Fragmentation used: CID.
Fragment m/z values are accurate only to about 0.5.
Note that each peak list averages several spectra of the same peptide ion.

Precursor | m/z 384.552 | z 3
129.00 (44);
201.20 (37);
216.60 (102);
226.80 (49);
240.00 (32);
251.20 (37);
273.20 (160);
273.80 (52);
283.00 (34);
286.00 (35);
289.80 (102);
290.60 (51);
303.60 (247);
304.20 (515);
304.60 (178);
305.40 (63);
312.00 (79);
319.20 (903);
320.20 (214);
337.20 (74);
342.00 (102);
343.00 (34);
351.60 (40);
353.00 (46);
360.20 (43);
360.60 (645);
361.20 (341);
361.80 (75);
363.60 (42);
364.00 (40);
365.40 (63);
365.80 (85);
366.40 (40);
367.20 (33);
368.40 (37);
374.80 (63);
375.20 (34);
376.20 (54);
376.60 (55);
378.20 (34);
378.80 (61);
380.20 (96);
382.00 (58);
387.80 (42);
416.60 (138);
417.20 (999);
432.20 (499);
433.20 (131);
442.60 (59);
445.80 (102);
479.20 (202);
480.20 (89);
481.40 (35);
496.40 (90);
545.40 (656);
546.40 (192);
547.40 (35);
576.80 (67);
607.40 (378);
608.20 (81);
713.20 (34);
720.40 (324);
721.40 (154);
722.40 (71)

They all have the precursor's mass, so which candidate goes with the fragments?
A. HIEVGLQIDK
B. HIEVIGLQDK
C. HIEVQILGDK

C = HIEVQILGDK.

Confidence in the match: very strong
Annotated peaks: 417.20 [b7(2+)]; 319.20 [y3]; 545.40 [y5]; 360.60 [b6(2+)]; 304.20 [b5(2+)]; 432.20 [y4]; 607.40 [b5]; 720.40 [b6]; 479.20 [b4]; 546.40 [y5 iso1]; 273.20 [y5(2+)]; 721.40 [b6 iso1]; 433.20 [y4 iso1]; 216.60 [y4(2+)]; 445.80 [b8(2+)]; 380.20 [b3]; 480.20 [b4 iso1]; 337.20 [y6(2+)]; 251.20 [b2]